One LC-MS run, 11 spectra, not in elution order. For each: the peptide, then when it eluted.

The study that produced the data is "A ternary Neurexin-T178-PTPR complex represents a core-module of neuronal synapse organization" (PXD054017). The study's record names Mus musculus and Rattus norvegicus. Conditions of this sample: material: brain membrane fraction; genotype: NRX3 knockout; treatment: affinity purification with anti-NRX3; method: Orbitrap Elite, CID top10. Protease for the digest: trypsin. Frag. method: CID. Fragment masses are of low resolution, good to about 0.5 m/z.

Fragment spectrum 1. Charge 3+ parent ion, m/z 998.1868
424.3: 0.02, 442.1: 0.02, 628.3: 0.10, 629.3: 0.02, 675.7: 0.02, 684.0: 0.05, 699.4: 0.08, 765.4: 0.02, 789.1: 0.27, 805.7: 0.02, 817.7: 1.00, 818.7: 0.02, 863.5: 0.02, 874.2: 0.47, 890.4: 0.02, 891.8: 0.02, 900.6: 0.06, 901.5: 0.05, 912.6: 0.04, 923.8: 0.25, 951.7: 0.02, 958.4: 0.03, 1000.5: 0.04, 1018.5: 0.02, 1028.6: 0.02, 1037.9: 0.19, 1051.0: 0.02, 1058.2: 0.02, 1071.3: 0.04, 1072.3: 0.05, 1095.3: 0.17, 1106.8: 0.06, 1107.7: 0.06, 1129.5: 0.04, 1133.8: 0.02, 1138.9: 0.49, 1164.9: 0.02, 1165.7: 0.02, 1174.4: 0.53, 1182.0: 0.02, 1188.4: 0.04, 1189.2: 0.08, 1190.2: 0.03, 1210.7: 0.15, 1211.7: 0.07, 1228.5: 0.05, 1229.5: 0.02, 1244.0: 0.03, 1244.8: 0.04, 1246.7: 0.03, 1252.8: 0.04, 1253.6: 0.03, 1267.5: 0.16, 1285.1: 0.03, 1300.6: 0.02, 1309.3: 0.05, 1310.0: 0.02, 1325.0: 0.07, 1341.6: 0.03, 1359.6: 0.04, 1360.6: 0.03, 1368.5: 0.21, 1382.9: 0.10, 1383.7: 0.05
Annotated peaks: {"900.6": "y9", "1210.7": "y13", "684.0": "y14++", "789.1": "y16++", "817.7": "y17++", "874.2": "y18++", "923.8": "y19++", "1037.9": "y21++", "1095.3": "y22++", "1138.9": "y23++", "1174.4": "y24++", "1267.5": "y25++", "1368.5": "y27++", "1018.5": "b9", "1359.6": "b12", "628.3": "b5-H2O", "699.4": "b6-H2O", "1000.5": "b9-H2O", "1228.5": "b11-H2O", "1341.6": "b12-H2O", "629.3": "b5-H2O 13C", "1211.7": "y13 13C", "1360.6": "b12 13C"}
Candidate: EQSDWASDVEVLGPLRPGGVAGSALVQVR
Estimated confidence: 0.99
Competing matches: none
Recorded at 71.9 min

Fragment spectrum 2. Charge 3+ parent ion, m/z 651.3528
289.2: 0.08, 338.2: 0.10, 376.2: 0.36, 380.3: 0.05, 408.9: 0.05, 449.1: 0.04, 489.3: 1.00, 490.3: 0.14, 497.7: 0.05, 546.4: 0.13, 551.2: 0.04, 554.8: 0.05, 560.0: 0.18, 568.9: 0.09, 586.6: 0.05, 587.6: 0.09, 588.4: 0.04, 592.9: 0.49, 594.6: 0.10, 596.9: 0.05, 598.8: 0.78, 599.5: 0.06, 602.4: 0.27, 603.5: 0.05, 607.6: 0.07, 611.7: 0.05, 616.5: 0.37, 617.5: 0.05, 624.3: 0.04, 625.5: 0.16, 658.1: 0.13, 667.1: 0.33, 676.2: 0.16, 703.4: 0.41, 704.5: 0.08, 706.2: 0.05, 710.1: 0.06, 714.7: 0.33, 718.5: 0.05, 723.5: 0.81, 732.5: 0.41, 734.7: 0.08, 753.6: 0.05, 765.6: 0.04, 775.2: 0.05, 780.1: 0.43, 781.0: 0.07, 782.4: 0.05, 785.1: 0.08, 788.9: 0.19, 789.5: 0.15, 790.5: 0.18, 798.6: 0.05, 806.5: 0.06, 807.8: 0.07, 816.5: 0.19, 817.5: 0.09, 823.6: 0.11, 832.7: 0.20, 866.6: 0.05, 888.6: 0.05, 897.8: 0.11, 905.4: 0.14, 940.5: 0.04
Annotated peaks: {"289.2": "y2", "376.2": "y3", "489.3": "y4", "602.4": "y5", "703.4": "y6", "816.5": "y7", "734.7": "y13++", "785.1": "y14++", "897.8": "y16++", "598.8": "y16+++", "940.5": "b9", "568.9": "b11++", "625.5": "b12++", "676.2": "b13++", "732.5": "b14++", "788.9": "b15++", "832.7": "b16++", "798.6": "y7-H2O", "560.0": "b11-H2O++", "616.5": "b12-H2O++", "667.1": "b13-H2O++", "723.5": "b14-H2O++", "780.1": "b15-H2O++", "823.6": "b16-H2O++", "490.3": "y4 13C", "603.5": "y5 13C", "704.5": "y6 13C", "817.5": "y7 13C"}
Candidate: GTPQTPKDDPVLTLLSNR
Estimated confidence: 0.99
Competing matches: none
Recorded at 58.4 min

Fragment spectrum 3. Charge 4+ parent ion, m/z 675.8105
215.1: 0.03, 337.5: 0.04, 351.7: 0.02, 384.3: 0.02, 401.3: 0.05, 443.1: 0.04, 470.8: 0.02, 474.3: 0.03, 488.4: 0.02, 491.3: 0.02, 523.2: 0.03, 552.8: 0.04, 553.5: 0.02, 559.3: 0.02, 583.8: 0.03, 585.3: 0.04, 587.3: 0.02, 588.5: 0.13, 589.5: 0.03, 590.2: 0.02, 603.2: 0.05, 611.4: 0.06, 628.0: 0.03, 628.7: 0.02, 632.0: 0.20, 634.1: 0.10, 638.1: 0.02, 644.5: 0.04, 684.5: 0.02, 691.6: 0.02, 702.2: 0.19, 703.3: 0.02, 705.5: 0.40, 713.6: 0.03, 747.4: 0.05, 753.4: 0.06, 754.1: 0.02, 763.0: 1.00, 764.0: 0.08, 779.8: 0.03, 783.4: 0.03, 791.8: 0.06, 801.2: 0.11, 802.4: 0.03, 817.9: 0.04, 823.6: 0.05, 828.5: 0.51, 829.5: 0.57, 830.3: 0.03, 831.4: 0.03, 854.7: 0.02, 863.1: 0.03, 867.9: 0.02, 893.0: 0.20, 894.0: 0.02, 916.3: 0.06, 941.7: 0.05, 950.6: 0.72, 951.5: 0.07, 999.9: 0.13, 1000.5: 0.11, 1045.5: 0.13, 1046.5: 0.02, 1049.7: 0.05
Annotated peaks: {"588.5": "y10++", "632.0": "y11++", "705.5": "y12++", "763.0": "y13++", "828.5": "y14++", "893.0": "y15++", "950.6": "y16++", "634.1": "y16+++", "999.9": "y17++", "1049.7": "y18++", "829.5": "y21+++", "215.1": "b2", "443.1": "b4", "603.2": "b5", "702.2": "b6", "801.2": "b7", "916.3": "b8", "1045.5": "b9", "783.4": "b7-H2O", "703.3": "b6 13C", "802.4": "b7 13C", "1046.5": "b9 13C"}
Candidate: DVLDC(cam)VVDEMDFSAMELDEALRK
Estimated confidence: 0.99
Competing matches: none
Recorded at 75.2 min

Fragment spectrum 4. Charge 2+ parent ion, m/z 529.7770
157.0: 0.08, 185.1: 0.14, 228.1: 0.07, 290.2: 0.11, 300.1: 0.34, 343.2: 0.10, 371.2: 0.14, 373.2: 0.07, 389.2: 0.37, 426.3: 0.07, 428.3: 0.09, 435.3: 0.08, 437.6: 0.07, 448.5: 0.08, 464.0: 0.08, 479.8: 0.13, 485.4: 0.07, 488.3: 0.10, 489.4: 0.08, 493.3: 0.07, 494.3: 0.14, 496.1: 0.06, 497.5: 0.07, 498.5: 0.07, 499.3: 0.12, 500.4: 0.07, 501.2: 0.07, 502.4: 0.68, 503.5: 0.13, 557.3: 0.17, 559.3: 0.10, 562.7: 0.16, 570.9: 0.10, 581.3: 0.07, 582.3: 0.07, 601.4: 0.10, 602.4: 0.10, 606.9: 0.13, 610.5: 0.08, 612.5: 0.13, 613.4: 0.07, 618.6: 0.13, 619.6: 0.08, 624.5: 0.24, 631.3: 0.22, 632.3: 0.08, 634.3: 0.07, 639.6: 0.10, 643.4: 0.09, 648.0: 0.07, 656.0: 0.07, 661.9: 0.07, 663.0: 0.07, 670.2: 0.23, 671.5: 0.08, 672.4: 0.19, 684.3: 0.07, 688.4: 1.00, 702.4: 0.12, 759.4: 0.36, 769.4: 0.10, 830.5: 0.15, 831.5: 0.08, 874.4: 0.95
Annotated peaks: {"290.2": "y2", "389.2": "y3", "502.4": "y4", "631.3": "y5", "688.4": "y6", "759.4": "y7", "874.4": "y8", "494.3": "y9++", "185.1": "b2", "300.1": "b3", "371.2": "b4", "428.3": "b5", "557.3": "b6", "670.2": "b7", "769.4": "b8", "343.2": "a4", "157.0": "y1-H2O or a2", "503.5": "y4 13C", "632.3": "y5 13C"}
Candidate: ALDAGEIVDR
Estimated confidence: 0.99
Competing matches: none
Recorded at 40.6 min

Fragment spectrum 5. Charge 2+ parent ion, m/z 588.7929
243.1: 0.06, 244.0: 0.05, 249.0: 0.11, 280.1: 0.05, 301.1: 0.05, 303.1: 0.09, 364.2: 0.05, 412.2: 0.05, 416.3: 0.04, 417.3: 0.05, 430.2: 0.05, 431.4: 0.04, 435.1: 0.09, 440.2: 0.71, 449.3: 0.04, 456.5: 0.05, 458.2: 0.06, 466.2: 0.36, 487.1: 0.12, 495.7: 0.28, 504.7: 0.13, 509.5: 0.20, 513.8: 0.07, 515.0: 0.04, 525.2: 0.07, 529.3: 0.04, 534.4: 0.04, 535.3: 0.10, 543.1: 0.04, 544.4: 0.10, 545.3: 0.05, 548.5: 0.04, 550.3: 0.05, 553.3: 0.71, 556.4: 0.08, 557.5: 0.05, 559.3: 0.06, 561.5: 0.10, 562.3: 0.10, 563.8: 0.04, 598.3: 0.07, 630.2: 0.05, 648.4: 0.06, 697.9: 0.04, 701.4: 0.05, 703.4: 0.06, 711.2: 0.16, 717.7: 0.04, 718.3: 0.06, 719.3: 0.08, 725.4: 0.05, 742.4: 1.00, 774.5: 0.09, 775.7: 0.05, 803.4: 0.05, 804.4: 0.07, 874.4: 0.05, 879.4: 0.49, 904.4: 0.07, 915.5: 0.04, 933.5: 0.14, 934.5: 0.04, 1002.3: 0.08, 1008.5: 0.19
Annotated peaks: {"303.1": "y2", "466.2": "y3", "742.4": "y5", "879.4": "y6", "440.2": "y6++", "1008.5": "y7", "504.7": "y7++", "553.3": "y8++", "435.1": "b4", "598.3": "b5", "711.2": "b6", "874.4": "b7", "562.3": "y4-NH3", "725.4": "y5-NH3", "495.7": "y7-H2O++", "544.4": "y8-H2O++", "280.1": "b3-H2O"}
Candidate: APEHYLYQR
Estimated confidence: 0.99
Competing matches: none
Recorded at 29.1 min

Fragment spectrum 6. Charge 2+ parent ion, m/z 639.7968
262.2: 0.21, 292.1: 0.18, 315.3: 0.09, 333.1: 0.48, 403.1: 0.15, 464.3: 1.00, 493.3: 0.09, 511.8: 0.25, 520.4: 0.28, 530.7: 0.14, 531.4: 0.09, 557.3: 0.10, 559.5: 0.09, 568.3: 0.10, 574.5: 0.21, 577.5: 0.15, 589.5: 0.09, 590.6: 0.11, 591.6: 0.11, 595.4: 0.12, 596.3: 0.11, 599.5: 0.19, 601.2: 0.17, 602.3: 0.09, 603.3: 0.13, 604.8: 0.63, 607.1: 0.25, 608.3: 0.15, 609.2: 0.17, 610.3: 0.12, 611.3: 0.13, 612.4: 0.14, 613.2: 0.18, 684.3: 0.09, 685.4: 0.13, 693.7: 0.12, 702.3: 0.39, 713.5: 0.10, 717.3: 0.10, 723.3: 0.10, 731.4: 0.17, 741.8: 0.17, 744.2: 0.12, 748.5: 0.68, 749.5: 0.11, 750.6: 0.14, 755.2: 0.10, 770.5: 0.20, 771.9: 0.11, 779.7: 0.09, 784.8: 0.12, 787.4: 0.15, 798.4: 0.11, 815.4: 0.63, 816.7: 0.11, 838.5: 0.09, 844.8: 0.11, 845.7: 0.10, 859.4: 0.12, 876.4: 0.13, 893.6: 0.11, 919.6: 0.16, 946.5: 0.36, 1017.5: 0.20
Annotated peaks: {"262.2": "y2", "333.1": "y3", "464.3": "y4", "577.5": "y5", "748.5": "y7", "876.4": "y8", "520.4": "y9++", "403.1": "b3", "702.3": "b6", "815.4": "b7", "946.5": "b8", "1017.5": "b9", "315.3": "y3-H2O", "859.4": "y8-NH3", "684.3": "b6-H2O", "749.5": "y7 13C"}
Candidate: (pyro)-QQYQNGLMASR
Estimated confidence: 0.99
Competing matches: none
Recorded at 41.4 min

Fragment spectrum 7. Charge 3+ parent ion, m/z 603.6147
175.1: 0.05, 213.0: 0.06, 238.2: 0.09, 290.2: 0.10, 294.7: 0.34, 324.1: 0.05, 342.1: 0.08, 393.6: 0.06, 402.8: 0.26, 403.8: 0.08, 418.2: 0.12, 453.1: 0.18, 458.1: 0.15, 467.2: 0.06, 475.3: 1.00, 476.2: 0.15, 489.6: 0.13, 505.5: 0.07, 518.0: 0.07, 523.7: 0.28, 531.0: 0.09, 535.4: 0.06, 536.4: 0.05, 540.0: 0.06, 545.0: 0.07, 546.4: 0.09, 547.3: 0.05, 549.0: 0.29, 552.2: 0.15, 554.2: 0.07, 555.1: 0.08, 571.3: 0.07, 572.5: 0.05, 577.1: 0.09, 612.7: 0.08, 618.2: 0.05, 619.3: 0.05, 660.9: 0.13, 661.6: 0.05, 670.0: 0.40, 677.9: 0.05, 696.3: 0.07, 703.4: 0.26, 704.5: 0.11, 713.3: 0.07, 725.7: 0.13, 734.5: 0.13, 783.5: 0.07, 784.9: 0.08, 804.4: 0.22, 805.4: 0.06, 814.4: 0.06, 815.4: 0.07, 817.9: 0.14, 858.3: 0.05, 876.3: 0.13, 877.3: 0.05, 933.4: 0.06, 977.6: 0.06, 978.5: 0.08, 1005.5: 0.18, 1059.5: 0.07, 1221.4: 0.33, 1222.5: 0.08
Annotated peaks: {"175.1": "y1", "290.2": "y2", "418.2": "y3", "475.3": "y4", "238.2": "y4++", "294.7": "y5++", "703.4": "y6", "804.4": "y7", "402.8": "y7++", "933.4": "y8", "467.2": "y8++", "549.0": "y9++", "612.7": "y10++", "670.0": "y11++", "734.5": "y12++", "784.9": "y13++", "523.7": "y13+++", "342.1": "b3", "713.3": "b6", "876.3": "b7", "1005.5": "b8", "1221.4": "b10", "817.9": "b14++", "571.3": "y5-NH3", "660.9": "y11-H2O++", "324.1": "b3-H2O", "453.1": "b4-H2O", "858.3": "b7-H2O", "476.2": "y4 13C", "704.5": "y6 13C", "805.4": "y7 13C", "877.3": "b7 13C", "1222.5": "b10 13C"}
Candidate: (pyro)-QETENKYETDLGKDR
Estimated confidence: 0.99
Competing matches: none
Recorded at 32.9 min

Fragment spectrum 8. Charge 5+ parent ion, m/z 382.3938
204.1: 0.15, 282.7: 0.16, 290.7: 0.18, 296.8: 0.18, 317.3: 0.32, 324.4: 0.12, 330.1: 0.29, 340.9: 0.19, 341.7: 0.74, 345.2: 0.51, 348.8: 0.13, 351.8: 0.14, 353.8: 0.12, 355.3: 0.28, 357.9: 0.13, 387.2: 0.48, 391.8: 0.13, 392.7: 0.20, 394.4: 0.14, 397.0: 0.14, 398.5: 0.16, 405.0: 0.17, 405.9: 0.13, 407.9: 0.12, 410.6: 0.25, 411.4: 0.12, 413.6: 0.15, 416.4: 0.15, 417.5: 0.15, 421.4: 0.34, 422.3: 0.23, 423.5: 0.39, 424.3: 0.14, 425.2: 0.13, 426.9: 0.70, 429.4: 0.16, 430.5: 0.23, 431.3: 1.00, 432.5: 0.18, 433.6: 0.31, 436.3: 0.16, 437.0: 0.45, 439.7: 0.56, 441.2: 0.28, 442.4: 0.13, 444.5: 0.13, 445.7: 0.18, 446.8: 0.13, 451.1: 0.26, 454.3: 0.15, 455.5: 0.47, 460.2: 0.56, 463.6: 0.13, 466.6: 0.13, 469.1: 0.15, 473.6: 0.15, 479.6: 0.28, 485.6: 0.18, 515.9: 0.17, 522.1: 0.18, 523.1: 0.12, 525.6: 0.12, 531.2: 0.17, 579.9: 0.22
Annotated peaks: {"204.1": "y2", "317.3": "y3", "454.3": "y4", "433.6": "y9++", "579.9": "y11++", "387.2": "y11+++", "439.7": "y13+++"}
Candidate: ADHMHSAHRPVTGGHLGK
Estimated confidence: 0.99
Competing matches: none
Recorded at 17.4 min

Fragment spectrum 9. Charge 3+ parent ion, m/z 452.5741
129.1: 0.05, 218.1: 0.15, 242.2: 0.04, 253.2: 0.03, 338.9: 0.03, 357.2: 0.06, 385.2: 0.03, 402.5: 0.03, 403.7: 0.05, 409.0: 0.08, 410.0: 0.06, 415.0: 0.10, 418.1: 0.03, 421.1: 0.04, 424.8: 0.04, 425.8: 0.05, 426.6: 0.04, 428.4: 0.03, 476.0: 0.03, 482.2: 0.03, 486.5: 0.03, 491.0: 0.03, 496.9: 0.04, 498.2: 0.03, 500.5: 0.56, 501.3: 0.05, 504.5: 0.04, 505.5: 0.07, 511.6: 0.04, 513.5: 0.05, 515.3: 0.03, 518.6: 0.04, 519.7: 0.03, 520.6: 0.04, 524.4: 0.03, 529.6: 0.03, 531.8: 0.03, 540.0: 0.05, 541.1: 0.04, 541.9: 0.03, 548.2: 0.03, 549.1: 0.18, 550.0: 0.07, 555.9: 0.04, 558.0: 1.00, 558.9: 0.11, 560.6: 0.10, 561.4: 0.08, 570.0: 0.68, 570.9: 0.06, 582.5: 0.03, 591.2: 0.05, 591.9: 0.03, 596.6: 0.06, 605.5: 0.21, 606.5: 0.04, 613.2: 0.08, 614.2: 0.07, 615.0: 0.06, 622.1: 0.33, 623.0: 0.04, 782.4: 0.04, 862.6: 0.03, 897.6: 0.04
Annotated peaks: {"218.1": "y2", "500.5": "y8++", "558.0": "y9++", "622.1": "y10++", "415.0": "y10+++", "242.2": "b2", "570.0": "b9++", "605.5": "b10++", "549.1": "y9-H2O++ or y9-NH3++"}
Candidate: LKDHMVREEAK
Estimated confidence: 0.99
Competing matches: none
Recorded at 16.5 min

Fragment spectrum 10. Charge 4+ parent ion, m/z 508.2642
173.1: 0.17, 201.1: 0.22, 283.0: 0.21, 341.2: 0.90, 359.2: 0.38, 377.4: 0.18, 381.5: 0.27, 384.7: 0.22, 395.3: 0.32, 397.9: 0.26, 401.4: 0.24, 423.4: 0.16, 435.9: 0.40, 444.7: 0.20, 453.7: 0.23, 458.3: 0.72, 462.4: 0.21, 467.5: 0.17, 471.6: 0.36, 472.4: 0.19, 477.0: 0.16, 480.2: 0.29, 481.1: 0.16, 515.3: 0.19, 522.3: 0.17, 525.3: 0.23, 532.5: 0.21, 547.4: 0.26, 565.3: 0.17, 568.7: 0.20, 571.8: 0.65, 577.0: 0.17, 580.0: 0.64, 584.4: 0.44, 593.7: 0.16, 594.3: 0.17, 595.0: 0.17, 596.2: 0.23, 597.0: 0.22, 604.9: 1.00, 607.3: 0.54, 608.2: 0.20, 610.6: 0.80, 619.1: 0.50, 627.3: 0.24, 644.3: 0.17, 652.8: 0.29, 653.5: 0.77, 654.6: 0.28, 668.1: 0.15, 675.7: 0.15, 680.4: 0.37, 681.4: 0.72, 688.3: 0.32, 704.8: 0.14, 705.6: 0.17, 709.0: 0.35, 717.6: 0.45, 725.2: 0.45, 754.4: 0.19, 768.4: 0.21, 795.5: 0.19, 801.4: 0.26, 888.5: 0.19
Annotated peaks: {"359.2": "y3", "584.4": "y5", "681.4": "y6", "795.5": "y7", "515.3": "y9++", "571.8": "y10++", "653.5": "y11++", "201.1": "b2", "725.2": "b8", "888.5": "b9", "444.7": "b9++", "675.7": "b13++", "594.3": "b7-H2O", "435.9": "b9-H2O++", "173.1": "a2"}
Candidate: SLPAGDALYLSFNPPQPSR
Estimated confidence: 0.99
Competing matches: none
Recorded at 65.9 min

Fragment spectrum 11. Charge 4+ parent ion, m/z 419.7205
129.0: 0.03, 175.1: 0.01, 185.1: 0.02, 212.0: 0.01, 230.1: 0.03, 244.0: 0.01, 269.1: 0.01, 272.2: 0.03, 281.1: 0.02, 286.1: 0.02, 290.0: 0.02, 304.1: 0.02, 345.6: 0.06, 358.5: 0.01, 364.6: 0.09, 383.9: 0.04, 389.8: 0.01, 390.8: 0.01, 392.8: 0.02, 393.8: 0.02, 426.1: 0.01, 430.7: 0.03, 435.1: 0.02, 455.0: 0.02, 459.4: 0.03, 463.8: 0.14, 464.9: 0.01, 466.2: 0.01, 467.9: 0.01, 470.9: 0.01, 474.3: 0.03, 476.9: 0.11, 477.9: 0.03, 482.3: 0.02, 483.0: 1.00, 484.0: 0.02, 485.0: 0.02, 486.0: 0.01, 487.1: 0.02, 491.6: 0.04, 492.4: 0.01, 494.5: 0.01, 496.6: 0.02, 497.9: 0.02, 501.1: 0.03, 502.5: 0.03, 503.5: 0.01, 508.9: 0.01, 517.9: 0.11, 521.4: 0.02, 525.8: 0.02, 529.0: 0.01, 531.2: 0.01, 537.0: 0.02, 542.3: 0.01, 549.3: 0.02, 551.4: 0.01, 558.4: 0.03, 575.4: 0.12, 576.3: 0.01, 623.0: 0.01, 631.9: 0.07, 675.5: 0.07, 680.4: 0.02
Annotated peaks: {"281.1": "y4++", "474.3": "y7++", "517.9": "y8++", "575.4": "y9++", "631.9": "y10++", "675.5": "y11++", "483.0": "y12+++", "230.1": "b2", "558.4": "b10++", "286.1": "y2-H2O", "476.9": "y12-H2O+++"}
Candidate: TKPSLDSTREEKER
Estimated confidence: 0.99
Competing matches: none
Recorded at 18.2 min